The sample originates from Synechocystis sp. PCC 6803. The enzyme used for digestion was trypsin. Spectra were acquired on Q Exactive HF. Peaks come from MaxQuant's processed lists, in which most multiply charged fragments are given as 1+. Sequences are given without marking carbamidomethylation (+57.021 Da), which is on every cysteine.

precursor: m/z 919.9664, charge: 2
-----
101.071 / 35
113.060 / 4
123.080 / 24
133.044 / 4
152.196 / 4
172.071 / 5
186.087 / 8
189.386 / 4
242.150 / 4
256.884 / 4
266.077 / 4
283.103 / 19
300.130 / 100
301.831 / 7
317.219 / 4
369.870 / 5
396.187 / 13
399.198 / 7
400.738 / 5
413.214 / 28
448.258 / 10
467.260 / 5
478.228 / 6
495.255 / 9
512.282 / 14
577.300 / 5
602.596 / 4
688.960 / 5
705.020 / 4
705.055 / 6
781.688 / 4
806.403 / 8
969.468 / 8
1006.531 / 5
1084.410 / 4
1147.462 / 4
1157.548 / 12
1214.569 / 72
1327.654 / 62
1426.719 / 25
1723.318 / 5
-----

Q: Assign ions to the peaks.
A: y_3 = 317.22, y_4 = 448.26, y_5 = 577.30, y_7 = 806.40, y_8 = 969.47, y_10 = 1157.55, y_11 = 1214.57, y_12 = 1327.65, y_13 = 1426.72, b_2 = 172.07, b_3 = 300.13, b_4 = 413.21, b_5 = 512.28, b_3-NH3 = 283.10, b_4-NH3 = 396.19, b_5-NH3 = 495.26, int(GQ) = 186.09, int(QI) = 242.15, immonium Q = 101.07

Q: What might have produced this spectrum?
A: {"NGQIVIGSTYTQEMGLK": "99%"}

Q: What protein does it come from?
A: Sll0359 protein (sll0359, P74426), residues 111 to 127.

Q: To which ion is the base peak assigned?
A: Peak at m/z 300.130, assigned b_3: the first 3 residues (NGQ), charge 1+.